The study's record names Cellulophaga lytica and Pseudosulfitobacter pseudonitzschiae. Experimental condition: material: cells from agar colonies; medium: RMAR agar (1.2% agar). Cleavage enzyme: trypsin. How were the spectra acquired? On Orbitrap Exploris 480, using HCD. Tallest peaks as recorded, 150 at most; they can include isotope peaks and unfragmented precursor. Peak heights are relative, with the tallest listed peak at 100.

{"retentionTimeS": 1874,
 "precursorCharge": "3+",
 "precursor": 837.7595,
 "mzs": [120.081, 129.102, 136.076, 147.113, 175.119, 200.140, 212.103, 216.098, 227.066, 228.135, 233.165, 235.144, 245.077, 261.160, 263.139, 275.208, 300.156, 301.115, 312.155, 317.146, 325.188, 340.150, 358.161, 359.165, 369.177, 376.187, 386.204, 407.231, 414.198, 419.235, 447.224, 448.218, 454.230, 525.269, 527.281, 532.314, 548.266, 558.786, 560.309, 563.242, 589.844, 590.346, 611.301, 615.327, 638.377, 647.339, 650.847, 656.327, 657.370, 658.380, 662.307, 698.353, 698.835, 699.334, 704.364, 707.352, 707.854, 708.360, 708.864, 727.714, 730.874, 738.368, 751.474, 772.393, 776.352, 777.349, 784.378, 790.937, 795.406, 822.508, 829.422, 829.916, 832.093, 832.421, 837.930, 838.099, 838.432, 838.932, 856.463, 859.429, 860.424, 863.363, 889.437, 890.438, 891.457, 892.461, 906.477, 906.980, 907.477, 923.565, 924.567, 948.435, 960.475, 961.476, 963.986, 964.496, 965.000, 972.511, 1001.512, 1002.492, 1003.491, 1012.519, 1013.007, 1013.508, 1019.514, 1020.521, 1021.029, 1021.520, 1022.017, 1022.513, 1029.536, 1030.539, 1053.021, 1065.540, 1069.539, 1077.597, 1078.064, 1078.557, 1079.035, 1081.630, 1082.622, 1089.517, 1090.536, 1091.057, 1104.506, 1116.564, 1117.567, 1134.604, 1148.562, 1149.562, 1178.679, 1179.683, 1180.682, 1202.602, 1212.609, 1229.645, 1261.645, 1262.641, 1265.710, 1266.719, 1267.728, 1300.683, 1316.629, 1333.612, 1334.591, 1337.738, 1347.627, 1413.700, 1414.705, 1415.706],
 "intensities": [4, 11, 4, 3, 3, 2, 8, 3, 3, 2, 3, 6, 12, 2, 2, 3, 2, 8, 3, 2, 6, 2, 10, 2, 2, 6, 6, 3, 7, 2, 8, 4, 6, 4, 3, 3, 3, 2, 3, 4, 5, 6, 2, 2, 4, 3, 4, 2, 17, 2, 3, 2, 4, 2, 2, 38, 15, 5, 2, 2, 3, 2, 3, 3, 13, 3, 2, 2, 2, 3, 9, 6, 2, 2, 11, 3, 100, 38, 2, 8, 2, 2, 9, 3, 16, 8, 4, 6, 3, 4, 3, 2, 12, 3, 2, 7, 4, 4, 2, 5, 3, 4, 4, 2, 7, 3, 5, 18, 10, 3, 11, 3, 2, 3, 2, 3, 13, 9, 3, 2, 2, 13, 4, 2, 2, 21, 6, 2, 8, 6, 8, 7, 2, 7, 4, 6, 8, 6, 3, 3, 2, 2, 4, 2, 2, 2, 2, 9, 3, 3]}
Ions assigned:
y1	147.113
y2	275.208
y5	638.377
y6	751.474
y7	822.508
y8	923.565
y10	1081.630
y11	1178.679
y11(2+)	589.844
y12	1265.710
y17(2+)	906.477
y18(2+)	963.986
y19(2+)	1021.029
b2	245.077
b3	358.161
b12	1333.612
y1-H2O	129.102
y10-H2O(2+)	532.314
y19-NH3(2+)	1012.519
b2-H2O	227.066
b3-H2O	340.150
prec-NH3(3+)	832.093
Y immonium	136.076
b3 M+1	359.165
y11(2+) M+1	590.346
prec-NH3(3+) M+1	832.421
y17(2+) M+1	906.980
y17(2+) M+2	907.477
y8 M+1	924.567
y11 M+1	1179.683
y11 M+2	1180.682
y12 M+1	1266.719
y12 M+2	1267.728
Proposed sequence: EDILNDTMDKASPSATALSYIKK [0.99]
PTMs: none | Elemental formula: C108H179N27O39S | Mass error: -0.3 ppm | Share of listed intensity explained: 16% | Cleavages seen: 14 of 22 | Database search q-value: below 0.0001 | Source protein: Uncharacterized protein (Celly_2764, F0RB04) | Taxon: Cellulophaga lytica | Stretches of unproven order: E1-D2, T7-A11, S14-A15, S19-I21